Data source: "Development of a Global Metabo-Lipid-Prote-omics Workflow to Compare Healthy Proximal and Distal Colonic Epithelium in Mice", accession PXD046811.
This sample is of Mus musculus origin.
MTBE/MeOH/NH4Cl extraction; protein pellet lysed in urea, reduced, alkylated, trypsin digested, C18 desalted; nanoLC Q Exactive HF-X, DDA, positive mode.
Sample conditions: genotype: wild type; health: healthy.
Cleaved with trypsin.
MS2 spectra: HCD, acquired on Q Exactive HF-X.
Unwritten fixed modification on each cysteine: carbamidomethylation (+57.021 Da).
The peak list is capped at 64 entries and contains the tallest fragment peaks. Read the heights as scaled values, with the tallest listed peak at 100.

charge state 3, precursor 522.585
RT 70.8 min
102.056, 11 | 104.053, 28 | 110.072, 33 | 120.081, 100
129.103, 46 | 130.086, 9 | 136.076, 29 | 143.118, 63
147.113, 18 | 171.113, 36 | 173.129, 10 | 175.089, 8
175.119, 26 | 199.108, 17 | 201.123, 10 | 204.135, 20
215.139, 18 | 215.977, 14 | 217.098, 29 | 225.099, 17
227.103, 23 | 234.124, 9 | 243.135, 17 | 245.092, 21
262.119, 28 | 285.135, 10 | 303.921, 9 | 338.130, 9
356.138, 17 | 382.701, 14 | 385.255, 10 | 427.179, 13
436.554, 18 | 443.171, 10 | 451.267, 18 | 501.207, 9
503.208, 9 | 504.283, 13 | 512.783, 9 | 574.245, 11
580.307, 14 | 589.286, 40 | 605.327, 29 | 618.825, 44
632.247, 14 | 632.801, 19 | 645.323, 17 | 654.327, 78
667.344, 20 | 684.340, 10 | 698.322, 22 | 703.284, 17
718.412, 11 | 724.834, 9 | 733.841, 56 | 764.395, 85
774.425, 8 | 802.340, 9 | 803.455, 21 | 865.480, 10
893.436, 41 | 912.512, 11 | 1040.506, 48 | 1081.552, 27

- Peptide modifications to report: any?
  No.

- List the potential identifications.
  #1 VAMSHFEPSEYIR: 0.99

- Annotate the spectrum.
  175.119 -> y1 | 451.267 -> y3 | 580.307 -> y4 | 667.344 -> y5 | 764.395 -> y6 | 382.701 -> y6++ | 893.436 -> y7 | 1040.506 -> y8 | 589.286 -> y9++ | 632.801 -> y10++ | 698.322 -> y11++ | 733.841 -> y12++ | 171.113 -> b2 | 724.834 -> y12-H2O++ | 143.118 -> a2 | 199.108 -> int. EP-CO | 225.099 -> int. SH | 227.103 -> int. EP | 285.135 -> int. HF | 338.130 -> int. MSH-H2O | 356.138 -> int. MSH | 427.179 -> int. AMSH | 501.207 -> int. SHFE | 503.208 -> int. MSHF | 102.056 -> imm(E) | 104.053 -> imm(M) | 110.072 -> imm(H) | 120.081 -> imm(F) | 136.076 -> imm(Y)